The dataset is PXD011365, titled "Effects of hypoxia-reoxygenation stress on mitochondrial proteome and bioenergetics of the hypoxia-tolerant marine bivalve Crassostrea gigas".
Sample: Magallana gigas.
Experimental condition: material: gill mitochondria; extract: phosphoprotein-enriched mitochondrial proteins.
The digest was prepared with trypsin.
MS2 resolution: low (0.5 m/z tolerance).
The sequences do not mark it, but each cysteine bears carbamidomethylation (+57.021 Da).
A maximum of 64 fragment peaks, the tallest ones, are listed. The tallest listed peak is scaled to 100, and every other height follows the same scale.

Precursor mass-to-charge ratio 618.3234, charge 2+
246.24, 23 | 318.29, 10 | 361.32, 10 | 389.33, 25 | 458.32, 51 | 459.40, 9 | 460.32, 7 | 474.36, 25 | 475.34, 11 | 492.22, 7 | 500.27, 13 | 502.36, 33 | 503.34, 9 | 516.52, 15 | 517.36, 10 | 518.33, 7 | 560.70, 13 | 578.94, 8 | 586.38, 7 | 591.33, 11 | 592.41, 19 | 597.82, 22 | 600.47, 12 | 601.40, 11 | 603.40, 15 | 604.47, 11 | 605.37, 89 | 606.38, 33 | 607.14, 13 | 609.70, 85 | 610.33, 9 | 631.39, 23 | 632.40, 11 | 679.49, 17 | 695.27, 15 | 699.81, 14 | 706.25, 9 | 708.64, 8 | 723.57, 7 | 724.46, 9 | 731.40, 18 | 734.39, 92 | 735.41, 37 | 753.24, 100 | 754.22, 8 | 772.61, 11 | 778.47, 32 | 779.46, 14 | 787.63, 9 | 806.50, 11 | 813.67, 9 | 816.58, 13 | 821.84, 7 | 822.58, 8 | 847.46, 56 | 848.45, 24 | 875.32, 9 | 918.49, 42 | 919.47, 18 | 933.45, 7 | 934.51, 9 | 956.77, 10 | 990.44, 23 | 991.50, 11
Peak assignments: 246.24: y2, 458.32: y4, 605.37: y5, 734.39: y6, 847.46: y7, 918.49: y8, 516.52: y9^2, 318.29: b3, 389.33: b4, 502.36: b5, 631.39: b6, 778.47: b7, 990.44: b9, 474.36: a5, 603.40: a6, 361.32: y3 or a4, 609.70: precursor-H2O^2, 459.40: y4+i, 503.34: b5+i, 606.38: y5+i, 632.40: b6+i, 735.41: y6+i, 779.46: b7+i, 848.45: y7+i, 919.47: y8+i, 991.50: b9+i
Top hit: FGIALEFPDAR
Probability: 0.99
Next best: -
Modifications: none; Chemical formula: C58H86N14O16; Explained intensity: 62%; Bond coverage: 7 of 10; Neutral mass: 1234.632 Da; Residues the ladder does not order: F1-G2, P8-D9, A10-R11